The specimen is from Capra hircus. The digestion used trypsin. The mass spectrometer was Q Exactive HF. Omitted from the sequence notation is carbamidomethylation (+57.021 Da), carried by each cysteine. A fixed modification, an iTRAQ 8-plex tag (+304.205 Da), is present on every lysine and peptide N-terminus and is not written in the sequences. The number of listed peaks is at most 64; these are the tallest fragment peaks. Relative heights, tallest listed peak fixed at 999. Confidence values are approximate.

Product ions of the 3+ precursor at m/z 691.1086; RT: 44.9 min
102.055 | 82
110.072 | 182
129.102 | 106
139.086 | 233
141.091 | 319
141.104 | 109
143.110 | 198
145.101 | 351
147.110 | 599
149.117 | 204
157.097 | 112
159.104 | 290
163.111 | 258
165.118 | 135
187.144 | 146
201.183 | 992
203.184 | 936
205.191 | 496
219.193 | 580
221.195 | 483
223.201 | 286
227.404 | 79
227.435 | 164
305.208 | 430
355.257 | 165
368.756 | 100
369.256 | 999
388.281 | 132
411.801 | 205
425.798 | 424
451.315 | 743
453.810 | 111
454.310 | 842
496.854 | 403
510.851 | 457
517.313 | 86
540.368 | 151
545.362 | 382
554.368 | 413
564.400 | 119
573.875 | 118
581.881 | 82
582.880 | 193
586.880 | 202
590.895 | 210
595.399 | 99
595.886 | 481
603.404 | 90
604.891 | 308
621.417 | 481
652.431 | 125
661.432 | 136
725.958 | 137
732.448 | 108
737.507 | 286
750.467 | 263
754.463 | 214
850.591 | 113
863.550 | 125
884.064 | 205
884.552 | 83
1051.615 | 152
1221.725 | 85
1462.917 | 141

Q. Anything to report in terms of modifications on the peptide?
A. No, none to report.

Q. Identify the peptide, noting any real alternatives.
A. KLGLSTLEGLK
ID confidence: confident, 99%

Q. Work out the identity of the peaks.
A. 369.26 b(1)^2; 454.31 b(3)^2; 451.32 y(1); 595.89 b(6)-18^2; 621.42 y(3); 510.85 b(4)^2; 305.21 tag ion; 425.80 b(2)^2; 554.37 b(5)^2; 545.36 b(5)-18^2; 604.89 b(6)^2; 737.51 b(1); 750.47 y(4); 754.46 b(9)^2; 1051.62 y(7); 725.96 b(8)^2; 661.43 b(7)^2; 863.55 y(5); 652.43 b(7)-18^2; 564.40 y(2); 850.59 b(2); 732.45 y(4)-18; 517.31 y(7)-18^2; 1221.73 y(9); 102.06 E immonium

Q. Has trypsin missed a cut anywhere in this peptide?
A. 1, on the C-terminal side of K1.